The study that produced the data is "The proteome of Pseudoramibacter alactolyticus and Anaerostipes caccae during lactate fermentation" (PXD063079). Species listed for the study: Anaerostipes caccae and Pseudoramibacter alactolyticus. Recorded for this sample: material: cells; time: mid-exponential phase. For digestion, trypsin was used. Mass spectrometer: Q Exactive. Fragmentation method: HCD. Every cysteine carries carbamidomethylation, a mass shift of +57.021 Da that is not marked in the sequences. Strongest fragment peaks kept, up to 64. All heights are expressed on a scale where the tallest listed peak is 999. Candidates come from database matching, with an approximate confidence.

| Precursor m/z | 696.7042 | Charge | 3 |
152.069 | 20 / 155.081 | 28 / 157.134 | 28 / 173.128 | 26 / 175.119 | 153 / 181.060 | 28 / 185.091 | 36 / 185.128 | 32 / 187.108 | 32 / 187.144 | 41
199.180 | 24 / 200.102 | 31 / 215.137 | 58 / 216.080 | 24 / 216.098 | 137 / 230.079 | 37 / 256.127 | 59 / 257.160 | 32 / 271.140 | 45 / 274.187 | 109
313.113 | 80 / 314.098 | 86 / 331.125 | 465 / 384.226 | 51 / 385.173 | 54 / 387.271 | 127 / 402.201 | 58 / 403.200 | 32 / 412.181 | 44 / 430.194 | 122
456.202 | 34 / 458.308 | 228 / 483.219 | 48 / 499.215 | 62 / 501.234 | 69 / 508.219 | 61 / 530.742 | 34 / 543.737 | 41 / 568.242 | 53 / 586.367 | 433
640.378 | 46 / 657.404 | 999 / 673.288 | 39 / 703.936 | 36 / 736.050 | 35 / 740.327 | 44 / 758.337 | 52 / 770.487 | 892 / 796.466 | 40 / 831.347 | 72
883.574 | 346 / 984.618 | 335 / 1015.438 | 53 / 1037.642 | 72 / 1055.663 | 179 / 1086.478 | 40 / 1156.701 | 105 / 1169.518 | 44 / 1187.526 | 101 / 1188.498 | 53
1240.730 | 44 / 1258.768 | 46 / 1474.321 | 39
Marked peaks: internal-LA-CO 157.134; y1+ 175.119; internal-LA 185.128; internal-TL-CO 187.144; internal-AQ 200.102; internal-TL 215.137; b2+ 216.098; internal-ND 230.079; y2-NH3+ 257.160; internal-AQA 271.140; y2+ 274.187; b3-H2O+ 313.113; b3-NH3+ 314.098; b3+ 331.125; internal-LAQA 384.226; y3+ 387.271; b4-H2O+ 412.181; b4+ 430.194; y4+ 458.308; b5-H2O+ 483.219; b5+ 501.234; y5+ 586.367; y6-NH3+ 640.378; y6+ 657.404; y7+ 770.487; b9+ 831.347; y8+ 883.574; y9+ 984.618; b11-H2O+ 1015.438; y10-H2O+ 1037.642; y10+ 1055.663; b12-H2O+ 1086.478; y11+ 1156.701; b13-H2O+ 1187.526; b13-NH3+ 1188.498; y12-NH3+ 1240.730
Proposed sequence: TNDVAGDGTTTATLLAQAIVR
Est. probability: 99%
Modifications: none
Chemical formula: C87H150N26O33
Calculated mass: 2087.0859 Da
Explained intensity: 84%
Protein: Chaperonin GroEL (groL, E6MF26)
Protein's organism: Pseudoramibacter alactolyticus
Residues whose order the peaks leave open: T1-N2, G6-T9